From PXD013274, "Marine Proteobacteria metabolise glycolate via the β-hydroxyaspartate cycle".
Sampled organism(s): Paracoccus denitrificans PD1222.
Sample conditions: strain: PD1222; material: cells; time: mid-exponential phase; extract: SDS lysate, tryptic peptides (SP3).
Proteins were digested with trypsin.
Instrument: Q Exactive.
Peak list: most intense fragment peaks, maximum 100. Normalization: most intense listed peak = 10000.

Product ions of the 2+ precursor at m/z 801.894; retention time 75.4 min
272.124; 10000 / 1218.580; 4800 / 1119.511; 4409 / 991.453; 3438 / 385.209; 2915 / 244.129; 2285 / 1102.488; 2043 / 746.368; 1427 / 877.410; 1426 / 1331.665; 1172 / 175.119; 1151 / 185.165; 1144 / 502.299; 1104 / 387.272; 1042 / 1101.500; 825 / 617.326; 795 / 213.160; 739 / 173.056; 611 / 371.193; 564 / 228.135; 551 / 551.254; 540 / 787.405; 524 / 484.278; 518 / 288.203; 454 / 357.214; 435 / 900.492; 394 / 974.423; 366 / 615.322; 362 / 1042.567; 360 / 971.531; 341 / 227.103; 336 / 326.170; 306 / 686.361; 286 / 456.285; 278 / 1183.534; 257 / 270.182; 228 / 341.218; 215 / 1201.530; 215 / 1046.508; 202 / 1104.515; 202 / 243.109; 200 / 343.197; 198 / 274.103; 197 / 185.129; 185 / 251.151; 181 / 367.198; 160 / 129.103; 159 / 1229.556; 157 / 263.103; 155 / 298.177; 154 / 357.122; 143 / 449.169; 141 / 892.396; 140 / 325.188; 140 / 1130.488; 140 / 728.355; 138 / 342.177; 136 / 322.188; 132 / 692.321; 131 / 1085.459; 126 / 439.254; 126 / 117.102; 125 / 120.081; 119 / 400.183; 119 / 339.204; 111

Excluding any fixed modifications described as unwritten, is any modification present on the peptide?
No reportable modification.

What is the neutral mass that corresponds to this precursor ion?
Take the m/z, subtract 1.00728, multiply what remains by 2, and you get 1601.773 Da.

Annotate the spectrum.
175.119 [y1], 288.203 [y2], 387.272 [y3], 502.299 [y4], 617.326 [y5], 746.368 [y6], 877.410 [y7], 991.453 [y8], 1119.511 [y9], 1218.580 [y10], 1331.665 [y11], 173.056 [b2], 272.124 [b3], 385.209 [b4], 484.278 [b5], 728.355 [y6-18], 974.423 [y8-17], 1102.488 [y9-17], 551.254 [y9-18^2], 367.198 [b4-18], 244.129 [a3], 357.214 [a4], 456.285 [a5], 185.165 [VI-28 internal], 213.160 [VI internal], 228.135 [VQ internal], 243.109 [QN internal], 270.182 [GVI internal], 341.218 [IVQ internal], 342.177 [VQN internal]

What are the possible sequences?
DGVIVQNMEDDVIR
Confidence in the match: confident

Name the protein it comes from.
NAD(P) transhydrogenase subunit alpha (Pden_4048, A1B9C0), residues 348 to 361.

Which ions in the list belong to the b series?
b2, b3, b4 and b5.